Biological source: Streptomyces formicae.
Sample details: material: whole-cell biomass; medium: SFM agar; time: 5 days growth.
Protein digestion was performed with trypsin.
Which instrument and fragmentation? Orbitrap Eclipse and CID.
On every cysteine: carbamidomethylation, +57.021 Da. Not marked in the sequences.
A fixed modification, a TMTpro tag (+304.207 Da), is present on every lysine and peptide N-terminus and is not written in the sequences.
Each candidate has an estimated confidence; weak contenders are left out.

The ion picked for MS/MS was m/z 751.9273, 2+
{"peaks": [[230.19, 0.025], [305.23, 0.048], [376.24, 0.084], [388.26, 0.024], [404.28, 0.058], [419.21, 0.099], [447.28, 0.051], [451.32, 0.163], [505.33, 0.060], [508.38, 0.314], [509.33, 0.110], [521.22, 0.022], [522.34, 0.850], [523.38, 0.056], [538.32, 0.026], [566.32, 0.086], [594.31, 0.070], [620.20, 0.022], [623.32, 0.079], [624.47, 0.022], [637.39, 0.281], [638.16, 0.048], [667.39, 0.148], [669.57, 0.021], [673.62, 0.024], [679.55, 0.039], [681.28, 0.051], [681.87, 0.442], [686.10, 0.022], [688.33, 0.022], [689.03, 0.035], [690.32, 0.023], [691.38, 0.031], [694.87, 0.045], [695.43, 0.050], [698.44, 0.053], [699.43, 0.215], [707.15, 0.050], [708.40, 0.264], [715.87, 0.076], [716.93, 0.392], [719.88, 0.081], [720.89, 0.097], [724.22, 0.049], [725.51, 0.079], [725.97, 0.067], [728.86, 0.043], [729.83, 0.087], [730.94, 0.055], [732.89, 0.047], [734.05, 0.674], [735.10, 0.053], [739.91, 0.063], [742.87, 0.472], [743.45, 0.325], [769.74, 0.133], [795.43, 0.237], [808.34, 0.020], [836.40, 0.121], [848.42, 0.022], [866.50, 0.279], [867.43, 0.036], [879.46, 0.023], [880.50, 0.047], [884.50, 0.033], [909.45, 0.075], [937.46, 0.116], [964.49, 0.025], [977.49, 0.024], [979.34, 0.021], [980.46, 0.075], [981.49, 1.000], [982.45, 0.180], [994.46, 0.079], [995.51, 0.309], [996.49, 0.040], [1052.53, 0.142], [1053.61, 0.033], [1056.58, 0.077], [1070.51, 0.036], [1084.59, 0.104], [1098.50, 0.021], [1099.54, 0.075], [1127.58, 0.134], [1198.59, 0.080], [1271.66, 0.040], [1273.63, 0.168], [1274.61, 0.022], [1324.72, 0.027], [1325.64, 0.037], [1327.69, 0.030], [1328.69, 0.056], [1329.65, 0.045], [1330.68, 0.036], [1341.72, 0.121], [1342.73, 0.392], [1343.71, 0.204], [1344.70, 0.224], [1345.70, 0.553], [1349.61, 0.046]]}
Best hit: AAFNSAEGK
Chance of being right: 0.90
Could also be: NFTGAADAK (0.05)
More than one peptide fits the precursor and some of the fragments.
Mods: only the fixed ones
Chemical formula: C54[13C]14H109N13[15N]4O20
Calculated mass: 1501.8386 Da
Precursor mass error: +1.0 ppm
Explained intensity: 17%
Protein's organism: Streptomyces formicae
Stretches of unproven order: F3-N4
Interpreted peaks (top candidate): b1 at 376.24; b2 at 447.28; y1 at 451.32; y3 at 637.39; b4-NH3 at 691.38; b4 at 708.40; b5 at 795.43; b6-H2O at 848.42; b6 at 866.50; b7-H2O at 977.49; b7 at 995.51; b8 at 1052.53; y7 at 1056.58; y8 at 1127.58